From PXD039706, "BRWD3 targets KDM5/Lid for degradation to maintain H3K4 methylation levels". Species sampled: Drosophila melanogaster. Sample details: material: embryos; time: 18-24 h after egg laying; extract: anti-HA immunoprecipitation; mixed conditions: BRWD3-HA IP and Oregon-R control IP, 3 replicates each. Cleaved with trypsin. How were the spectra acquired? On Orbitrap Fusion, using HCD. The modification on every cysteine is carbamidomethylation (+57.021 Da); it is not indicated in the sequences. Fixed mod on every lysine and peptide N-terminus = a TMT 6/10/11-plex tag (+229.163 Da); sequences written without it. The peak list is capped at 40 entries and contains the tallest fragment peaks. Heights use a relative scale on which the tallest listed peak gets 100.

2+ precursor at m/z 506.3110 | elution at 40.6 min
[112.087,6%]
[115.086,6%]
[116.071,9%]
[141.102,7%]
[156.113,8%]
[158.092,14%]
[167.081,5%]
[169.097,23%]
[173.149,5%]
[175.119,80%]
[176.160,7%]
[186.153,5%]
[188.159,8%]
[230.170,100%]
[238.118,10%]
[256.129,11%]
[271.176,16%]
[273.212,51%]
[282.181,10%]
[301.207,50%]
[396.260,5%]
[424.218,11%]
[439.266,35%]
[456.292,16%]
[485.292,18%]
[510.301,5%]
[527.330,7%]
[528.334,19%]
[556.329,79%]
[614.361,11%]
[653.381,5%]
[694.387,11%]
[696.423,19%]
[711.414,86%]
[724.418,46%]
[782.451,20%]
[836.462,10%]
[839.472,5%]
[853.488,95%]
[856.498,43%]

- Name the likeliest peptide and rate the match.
  - APSAPAIR (confidence 99%)

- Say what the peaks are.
  112.087 (R-NH3 immonium) | 141.102 (int(AP-CO)) | 158.092 (y1-NH3) | 169.097 (int(AP)) | 175.119 (y1) | 230.170 (whole tag) | 238.118 (int(PSA-H2O)) | 256.129 (int(PSA)) | 271.176 (y2-NH3) | 273.212 (a1) | 282.181 (int(PAI)) | 301.207 (b1) | 424.218 (int(PSAPA)) | 439.266 (y4-NH3) | 456.292 (y4) | 485.292 (b3) | 510.301 (y5-NH3) | 527.330 (y5) | 528.334 (a4) | 556.329 (b4) | 614.361 (y6) | 653.381 (b5) | 694.387 (y7-NH3) | 696.423 (a6) | 711.414 (y7) | 724.418 (b6)

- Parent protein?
  RE40185p (TwdlC, Q5BIE5), residues 200 to 207; number of other genes with the same peptide: 1.